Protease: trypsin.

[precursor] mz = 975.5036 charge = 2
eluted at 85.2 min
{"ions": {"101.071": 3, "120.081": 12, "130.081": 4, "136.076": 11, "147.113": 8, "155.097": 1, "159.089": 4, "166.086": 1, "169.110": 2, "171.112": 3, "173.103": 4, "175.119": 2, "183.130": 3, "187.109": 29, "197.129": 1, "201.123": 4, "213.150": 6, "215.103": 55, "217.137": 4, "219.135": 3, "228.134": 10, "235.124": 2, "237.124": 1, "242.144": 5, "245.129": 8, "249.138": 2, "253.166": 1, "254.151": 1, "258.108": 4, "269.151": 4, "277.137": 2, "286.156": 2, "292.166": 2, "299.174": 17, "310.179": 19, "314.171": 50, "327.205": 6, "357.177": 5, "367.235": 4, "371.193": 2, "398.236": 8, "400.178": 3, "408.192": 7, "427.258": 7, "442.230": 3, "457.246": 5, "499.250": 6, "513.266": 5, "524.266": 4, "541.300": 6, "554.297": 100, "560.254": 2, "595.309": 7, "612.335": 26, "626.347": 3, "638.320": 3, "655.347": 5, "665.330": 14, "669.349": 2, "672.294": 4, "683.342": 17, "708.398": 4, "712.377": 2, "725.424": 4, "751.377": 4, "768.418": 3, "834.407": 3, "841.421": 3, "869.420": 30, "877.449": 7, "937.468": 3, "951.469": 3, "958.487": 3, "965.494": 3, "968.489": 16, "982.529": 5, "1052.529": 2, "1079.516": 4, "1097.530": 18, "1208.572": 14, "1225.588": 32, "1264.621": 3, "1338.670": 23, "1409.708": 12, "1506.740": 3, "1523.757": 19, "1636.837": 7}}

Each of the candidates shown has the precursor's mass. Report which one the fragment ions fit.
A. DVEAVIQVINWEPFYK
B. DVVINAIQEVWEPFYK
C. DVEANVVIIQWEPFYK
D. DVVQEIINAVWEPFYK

(B)

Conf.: firm
Peak labels: 147.113 (y1), 310.179 (y2), 457.246 (y3), 554.297 (y4), 683.342 (y5), 869.420 (y6), 968.489 (y7), 1097.530 (y8), 1225.588 (y9), 1338.670 (y10), 1409.708 (y11), 1523.757 (y12), 1636.837 (y13), 215.103 (b2), 314.171 (b3), 427.258 (b4), 541.300 (b5), 612.335 (b6), 725.424 (b7), 982.529 (b9), 292.166 (y2-H2O), 665.330 (y5-H2O), 951.469 (y7-NH3), 1079.516 (y8-H2O), 1208.572 (y9-NH3), 1506.740 (y12-NH3), 524.266 (b5-NH3), 595.309 (b6-NH3), 708.398 (b7-NH3), 965.494 (b9-NH3), 187.109 (a2), 228.134 (internal-IN), 245.129 (internal-PF), 258.108 (internal-QE), 286.156 (internal-VW), 299.174 (internal-INA), 327.205 (internal-VIN), 357.177 (internal-QEV), 371.193 (internal-IQE), 408.192 (internal-PFY), 442.230 (internal-AIQE), 560.254 (internal-WEPF), 101.071 (Q immonium), 120.081 (F immonium), 136.076 (Y immonium), 159.089 (W immonium)